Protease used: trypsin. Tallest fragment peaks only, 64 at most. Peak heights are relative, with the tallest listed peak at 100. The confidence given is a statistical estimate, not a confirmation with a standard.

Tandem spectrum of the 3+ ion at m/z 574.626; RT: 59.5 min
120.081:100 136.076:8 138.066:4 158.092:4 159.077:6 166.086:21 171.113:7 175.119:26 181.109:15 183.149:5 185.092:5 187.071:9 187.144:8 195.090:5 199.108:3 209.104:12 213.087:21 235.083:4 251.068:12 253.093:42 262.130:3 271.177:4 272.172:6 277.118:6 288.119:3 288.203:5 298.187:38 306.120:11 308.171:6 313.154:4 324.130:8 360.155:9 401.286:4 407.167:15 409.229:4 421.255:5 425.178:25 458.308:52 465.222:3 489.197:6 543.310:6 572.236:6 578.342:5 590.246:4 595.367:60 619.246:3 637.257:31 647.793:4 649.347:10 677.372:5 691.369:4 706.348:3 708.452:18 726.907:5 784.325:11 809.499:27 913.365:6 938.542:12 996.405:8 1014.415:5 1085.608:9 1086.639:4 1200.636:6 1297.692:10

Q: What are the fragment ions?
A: 175.119 is y1 | 288.203 is y2 | 401.286 is y3 | 458.308 is y4 | 595.367 is y5 | 298.187 is y5²⁺ | 708.452 is y6 | 809.499 is y7 | 938.542 is y8 | 1085.608 is y9 | 543.310 is y9²⁺ | 1200.636 is y10 | 1297.692 is y11 | 649.347 is y11²⁺ | 253.093 is b2 | 324.130 is b3 | 425.178 is b4 | 637.257 is b6 | 784.325 is b7 | 913.365 is b8 | 1014.415 is b9 | 158.092 is y1-NH3 | 271.177 is y2-NH3 | 578.342 is y5-NH3 | 235.083 is b2-H2O | 306.120 is b3-H2O | 407.167 is b4-H2O | 619.246 is b6-H2O | 996.405 is b9-H2O | 159.077 is DA-CO internal | 171.113 is GL internal | 185.092 is PD-CO internal | 187.071 is DA internal | 195.090 is HG internal | 199.108 is TP internal | 213.087 is PD internal | 277.118 is FE internal | 288.119 is DAT internal | 308.171 is IHG internal | 360.155 is PDF internal | 421.255 is IHGL internal | 489.197 is PDFE internal | 590.246 is PDFET internal | 120.081 is immonium F

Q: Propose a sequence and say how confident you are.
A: HDATPDFETIHGLLR
ID confidence: 0.99
Not ruled out: -

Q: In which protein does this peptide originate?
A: Lysine--tRNA ligase (PTSG_01071, F2TYB2, Salpingoeca rosetta), residues 146 to 160.

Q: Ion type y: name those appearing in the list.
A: y1, y2, y3, y4, y5, y6, y7, y8, y9, y10 and y11.

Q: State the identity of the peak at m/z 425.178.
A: m/z 425.178 is assigned as b4, that is, the first 4 residues (HDAT), charge 1+.

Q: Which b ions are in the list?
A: b2, b3, b4, b6, b7, b8 and b9.